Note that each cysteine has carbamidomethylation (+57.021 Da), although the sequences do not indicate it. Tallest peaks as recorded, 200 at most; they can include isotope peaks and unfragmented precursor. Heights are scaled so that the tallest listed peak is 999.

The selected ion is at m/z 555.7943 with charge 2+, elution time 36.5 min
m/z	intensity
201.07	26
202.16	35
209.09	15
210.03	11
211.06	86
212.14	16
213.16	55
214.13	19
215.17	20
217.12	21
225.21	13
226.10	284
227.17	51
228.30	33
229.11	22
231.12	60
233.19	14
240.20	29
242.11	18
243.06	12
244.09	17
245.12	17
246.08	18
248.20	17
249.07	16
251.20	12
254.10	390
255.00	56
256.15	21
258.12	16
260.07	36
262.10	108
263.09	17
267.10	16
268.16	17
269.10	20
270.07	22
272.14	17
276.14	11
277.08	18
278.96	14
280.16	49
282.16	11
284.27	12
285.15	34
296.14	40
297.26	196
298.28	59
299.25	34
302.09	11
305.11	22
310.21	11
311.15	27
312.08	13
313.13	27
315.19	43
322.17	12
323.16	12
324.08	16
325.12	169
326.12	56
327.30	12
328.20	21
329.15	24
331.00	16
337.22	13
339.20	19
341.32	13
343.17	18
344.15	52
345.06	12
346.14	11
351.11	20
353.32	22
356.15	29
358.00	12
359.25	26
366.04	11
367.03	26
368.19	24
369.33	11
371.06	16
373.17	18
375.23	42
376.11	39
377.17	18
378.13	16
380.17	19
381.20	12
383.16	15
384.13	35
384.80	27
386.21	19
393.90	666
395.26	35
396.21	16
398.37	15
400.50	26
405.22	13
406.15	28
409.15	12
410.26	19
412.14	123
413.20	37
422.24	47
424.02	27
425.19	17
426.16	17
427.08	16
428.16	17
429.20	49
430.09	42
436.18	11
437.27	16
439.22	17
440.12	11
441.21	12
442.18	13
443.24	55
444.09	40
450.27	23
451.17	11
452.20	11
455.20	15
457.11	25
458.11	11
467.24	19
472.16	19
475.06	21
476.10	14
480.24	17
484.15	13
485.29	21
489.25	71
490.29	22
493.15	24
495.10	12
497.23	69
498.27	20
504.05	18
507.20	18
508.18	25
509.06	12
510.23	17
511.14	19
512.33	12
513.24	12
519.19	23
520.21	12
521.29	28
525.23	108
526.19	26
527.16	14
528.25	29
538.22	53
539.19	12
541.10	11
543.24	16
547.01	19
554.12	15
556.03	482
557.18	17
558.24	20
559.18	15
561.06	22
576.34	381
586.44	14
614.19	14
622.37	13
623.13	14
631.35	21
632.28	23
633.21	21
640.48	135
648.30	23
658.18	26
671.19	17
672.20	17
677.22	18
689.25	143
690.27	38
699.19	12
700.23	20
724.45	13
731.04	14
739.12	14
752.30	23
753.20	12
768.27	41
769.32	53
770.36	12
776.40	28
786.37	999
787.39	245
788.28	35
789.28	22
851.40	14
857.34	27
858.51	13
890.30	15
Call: [Gln->pyro-Glu]-QAAAPLSNIDK, probability 99%
Formula: C48H79N13O17
Theoretical neutral mass: 1109.5717 Da
Matched intensity: 44%
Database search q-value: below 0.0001
Source protein: Flotillin-like protein FloT (floT, O32076)
Residues: 424-434
Precursor neutral mass: 1109.574 Da
Peak assignments:
y2: 262.10
y3: 375.23
y4: 489.25
y5: 576.34
y6: 689.25
y7: 786.37
y7++: 393.90
b3: 254.10
b4: 325.12
b5: 422.24
a3: 226.10
a4: 297.26
y4 isotope: 490.29
y6 isotope: 690.27
y7 isotope: 787.39

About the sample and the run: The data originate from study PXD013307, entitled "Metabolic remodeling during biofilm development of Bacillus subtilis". Material from Bacillus subtilis subsp. subtilis NCIB 3610 = ATCC 6051 = DSM 10 was analysed. Experimental condition: strain: NCIB 3610; material: pellicle biofilm cells; time: 32 h. The digestion used trypsin. Fragmentation method: HCD. Fragment masses are of low resolution, good to about 0.5 m/z.